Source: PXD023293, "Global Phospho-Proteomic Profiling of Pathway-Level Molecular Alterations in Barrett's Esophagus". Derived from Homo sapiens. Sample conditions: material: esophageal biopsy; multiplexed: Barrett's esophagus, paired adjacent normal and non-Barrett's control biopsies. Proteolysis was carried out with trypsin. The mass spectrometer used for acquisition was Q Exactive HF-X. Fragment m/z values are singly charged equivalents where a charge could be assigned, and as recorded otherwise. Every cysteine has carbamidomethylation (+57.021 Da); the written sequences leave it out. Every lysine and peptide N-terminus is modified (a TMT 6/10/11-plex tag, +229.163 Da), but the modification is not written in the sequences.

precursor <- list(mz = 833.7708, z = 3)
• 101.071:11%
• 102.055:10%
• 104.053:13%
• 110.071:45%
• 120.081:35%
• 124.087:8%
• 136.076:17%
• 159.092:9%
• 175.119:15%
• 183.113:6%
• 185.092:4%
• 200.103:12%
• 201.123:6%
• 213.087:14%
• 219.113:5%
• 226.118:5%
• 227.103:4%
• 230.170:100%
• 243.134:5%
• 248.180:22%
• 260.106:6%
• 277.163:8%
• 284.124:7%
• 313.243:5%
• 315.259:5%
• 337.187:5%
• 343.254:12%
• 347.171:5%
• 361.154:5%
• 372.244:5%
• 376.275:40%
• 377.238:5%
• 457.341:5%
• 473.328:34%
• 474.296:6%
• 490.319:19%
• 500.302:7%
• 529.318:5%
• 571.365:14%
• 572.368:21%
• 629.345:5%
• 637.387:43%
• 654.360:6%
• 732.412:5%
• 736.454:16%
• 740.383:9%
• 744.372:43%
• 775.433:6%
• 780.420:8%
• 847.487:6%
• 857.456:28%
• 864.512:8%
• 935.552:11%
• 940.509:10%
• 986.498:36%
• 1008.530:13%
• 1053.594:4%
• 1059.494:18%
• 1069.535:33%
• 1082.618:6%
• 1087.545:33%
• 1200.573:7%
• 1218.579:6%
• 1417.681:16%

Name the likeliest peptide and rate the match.
AAQEDLETMQAFAQVFNK
Chance of being right: 0.99

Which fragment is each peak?
m/z 101.071: immonium Q
m/z 102.055: immonium E
m/z 104.053: immonium M
m/z 120.081: immonium F
m/z 200.103: AQ internal
m/z 219.113: AF internal
m/z 230.170: intact tag
m/z 243.134: LE internal
m/z 260.106: MQ internal
m/z 347.171: QAF internal
m/z 361.154: TMQ internal
m/z 372.244: b2
m/z 376.275: y1
m/z 490.319: y2
m/z 500.302: b3
m/z 629.345: b4
m/z 637.387: y3
m/z 736.454: y4
m/z 744.372: b5
m/z 847.487: y5-NH3
m/z 857.456: b6
m/z 864.512: y5
m/z 935.552: y6
m/z 986.498: b7
m/z 1069.535: b8-H2O
m/z 1082.618: y7
m/z 1087.545: b8
m/z 1200.573: b9-H2O
m/z 1218.579: b9
m/z 1417.681: b11